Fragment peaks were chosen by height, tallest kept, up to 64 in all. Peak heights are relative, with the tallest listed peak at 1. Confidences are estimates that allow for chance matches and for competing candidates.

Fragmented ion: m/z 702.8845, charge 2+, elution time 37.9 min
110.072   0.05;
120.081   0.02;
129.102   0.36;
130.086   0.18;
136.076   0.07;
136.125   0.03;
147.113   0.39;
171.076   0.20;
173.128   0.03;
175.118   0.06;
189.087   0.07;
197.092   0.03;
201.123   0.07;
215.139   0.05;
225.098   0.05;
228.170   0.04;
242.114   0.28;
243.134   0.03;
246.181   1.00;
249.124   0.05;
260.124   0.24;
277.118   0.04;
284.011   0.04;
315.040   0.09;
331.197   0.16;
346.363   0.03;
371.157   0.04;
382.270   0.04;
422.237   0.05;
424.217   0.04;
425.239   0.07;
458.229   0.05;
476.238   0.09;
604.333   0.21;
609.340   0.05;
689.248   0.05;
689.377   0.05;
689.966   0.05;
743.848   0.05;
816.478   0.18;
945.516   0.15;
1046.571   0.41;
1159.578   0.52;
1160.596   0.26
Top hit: TSAVTELVKDDVK
Estimated confidence: 0.99
Monoisotopic mass: 1403.7508 Da
Error: +2.6 ppm
Matched intensity: 76%
Source protein: Dynein axonemal intermediate chain 7 (DNAI7, Q6TDU7)
Protein positions: 274-286
Organism: Homo sapiens
Measured neutral mass: 1403.754 Da
Fragment ions: 129.102: y1-H2O | 130.086: y1-NH3 | 147.113: y1 | 171.076: b2-H2O | 173.128: int VT-CO | 189.087: b2 | 201.123: int VT | 215.139: int EL-CO | 228.170: y2-H2O | 242.114: b3-H2O | 243.134: int EL | 246.181: y2 | 260.124: b3 | 458.229: y4-H2O | 476.238: y4 | 604.333: y5 | 816.478: y7 | 945.516: y8 | 1046.571: y9 | 1159.578: b11

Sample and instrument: The biological material was derived from Homo sapiens. Fragment ions were generated by HCD.